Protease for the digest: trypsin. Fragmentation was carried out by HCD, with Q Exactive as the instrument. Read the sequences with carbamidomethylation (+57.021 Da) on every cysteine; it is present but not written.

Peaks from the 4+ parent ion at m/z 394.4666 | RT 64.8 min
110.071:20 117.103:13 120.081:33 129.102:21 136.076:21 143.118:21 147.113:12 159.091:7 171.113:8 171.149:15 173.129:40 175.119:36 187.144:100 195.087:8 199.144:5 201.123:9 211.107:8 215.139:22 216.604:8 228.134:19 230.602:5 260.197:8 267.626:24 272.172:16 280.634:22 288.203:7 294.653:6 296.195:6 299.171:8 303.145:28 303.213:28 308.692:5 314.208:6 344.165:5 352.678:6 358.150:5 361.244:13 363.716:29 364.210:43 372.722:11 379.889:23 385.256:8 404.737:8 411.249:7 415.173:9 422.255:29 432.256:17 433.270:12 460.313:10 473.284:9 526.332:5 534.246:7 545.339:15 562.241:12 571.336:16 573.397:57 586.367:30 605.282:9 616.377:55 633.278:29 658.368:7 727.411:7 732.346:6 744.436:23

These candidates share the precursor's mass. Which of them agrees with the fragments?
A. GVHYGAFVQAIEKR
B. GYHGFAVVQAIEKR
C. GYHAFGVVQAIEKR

GYHGFAVVQAIEKR, candidate B. Matched b and y ions: 10 for A, 14 for B and 12 for C.

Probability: 0.99
Fragment annotation: y(5) = 616.377, y(6)-NH3^2+ = 364.210, y(1) = 175.119, immonium F = 120.081, b(6) = 633.278, y(6)-H2O^2+ = 363.716, y(7)^2+ = 422.255, y(2) = 303.213, y(6) = 744.436, immonium Y = 136.076, immonium H = 110.071, y(3) = 432.256, y(4) = 545.339, b(5) = 562.241, y(6)^2+ = 372.722, a(6) = 605.282, b(4) = 415.173, internal VQA = 299.171, y(6)-NH3 = 727.411, a(5) = 534.246, b(7) = 732.346, b(3) = 358.150, y(5)^2+ = 308.692